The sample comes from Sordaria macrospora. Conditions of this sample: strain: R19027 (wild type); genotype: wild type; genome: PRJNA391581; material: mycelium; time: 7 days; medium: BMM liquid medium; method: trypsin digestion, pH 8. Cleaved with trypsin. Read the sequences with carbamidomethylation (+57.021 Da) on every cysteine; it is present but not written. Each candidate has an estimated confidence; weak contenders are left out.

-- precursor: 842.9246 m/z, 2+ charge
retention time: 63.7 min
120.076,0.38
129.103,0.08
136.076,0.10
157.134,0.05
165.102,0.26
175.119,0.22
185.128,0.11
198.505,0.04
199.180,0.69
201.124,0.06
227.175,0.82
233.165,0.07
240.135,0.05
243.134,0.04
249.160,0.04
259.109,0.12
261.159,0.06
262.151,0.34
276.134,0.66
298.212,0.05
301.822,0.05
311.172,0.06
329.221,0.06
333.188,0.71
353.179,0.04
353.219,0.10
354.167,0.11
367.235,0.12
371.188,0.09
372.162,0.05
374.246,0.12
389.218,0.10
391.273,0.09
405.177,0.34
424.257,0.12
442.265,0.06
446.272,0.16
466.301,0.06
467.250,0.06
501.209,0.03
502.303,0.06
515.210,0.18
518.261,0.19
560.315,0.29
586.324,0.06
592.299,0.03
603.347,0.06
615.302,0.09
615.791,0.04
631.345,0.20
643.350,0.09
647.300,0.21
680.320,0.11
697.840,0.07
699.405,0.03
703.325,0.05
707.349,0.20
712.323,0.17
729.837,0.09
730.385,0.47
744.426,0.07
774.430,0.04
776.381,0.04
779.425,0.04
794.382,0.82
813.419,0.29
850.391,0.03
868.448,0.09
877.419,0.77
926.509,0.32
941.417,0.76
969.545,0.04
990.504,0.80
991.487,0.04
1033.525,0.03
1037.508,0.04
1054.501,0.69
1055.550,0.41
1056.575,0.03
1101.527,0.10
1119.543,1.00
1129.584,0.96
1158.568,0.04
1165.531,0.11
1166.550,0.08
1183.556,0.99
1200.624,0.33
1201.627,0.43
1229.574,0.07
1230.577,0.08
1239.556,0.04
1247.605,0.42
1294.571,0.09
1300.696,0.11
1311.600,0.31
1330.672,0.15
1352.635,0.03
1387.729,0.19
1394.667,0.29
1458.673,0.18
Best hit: LLFQELM(ox)SM(ox)NIASR - 0.99
Mods: oxidation on M7 and oxidation on M9
Formula: C72H121N19O23S2
Calculated mass: 1683.8324 Da
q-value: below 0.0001
Measured neutral mass: 1683.835 Da
Residues whose order the peaks leave open: none
Matched peaks:
y10-CH4SO	1119.543
y10	1183.556
y7	794.382
b2	227.175
y9-CH4SO	990.504
y8-CH4SO	877.419
y8	941.417
y3	333.188
a2	199.180
y9	1054.501
y7-CH4SO	730.385
y11-CH4SO	1247.605
internal-FQE	405.177
y2	262.151
y11	1311.600
y5	560.315
y12-CH4SO	1394.667
y1	175.119
y11-H2O(2+)	647.300
y6	707.349
b5	631.345
internal-LFQE	518.261
y12	1458.673
y4	446.272
b3	374.246
y10-H2O	1165.531
internal-LFQ	389.218
y11-NH3	1294.571
y12(2+)	729.837
y6-CH4SO	643.350
y12-CH4SO(2+)	697.840
b6	744.426
a5	603.347
b4	502.303